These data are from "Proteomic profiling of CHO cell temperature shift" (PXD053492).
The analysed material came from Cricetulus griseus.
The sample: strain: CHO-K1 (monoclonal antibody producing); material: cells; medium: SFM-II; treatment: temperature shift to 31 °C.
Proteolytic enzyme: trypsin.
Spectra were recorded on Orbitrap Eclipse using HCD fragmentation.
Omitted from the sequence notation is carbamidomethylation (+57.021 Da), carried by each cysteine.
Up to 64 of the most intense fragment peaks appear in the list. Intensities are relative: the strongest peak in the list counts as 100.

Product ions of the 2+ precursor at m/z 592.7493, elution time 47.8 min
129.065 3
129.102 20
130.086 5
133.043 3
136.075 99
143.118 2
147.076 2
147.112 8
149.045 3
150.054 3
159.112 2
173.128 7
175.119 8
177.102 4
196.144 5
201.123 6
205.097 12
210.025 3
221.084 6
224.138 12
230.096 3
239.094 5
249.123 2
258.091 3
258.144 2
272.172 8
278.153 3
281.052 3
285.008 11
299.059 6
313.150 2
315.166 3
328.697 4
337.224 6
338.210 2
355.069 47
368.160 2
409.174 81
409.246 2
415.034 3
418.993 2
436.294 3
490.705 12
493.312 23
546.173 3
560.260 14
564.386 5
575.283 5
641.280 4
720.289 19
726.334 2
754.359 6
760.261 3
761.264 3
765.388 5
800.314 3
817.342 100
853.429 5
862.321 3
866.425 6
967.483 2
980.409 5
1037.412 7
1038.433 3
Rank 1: FGYPCCQPR
Match confidence: 99%
Other possibilities: none
Modified residues: only the fixed ones
Formula: C51H73N15O14S2
Precursor error: -5.3 ppm
Share of listed intensity explained: 57%
Backbone bonds with an ion: 6 of 8
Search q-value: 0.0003
Measured neutral mass: 1183.484 Da
Specificity: one end was not made by the enzyme
Residues whose order the peaks leave open: F1-G2, C6-Q7
What each peak is: 175.12: y1 | 272.17: y2 | 560.26: y4 | 720.29: y5 | 817.34: y6 | 409.17: y6^2 | 980.41: y7 | 490.71: y7^2 | 205.10: b2 | 368.16: b3 | 800.31: y6-NH3 | 177.10: a2 | 230.10: int(PC-CO) | 258.09: int(PC) | 133.04: immonium C(cam) | 136.08: immonium Y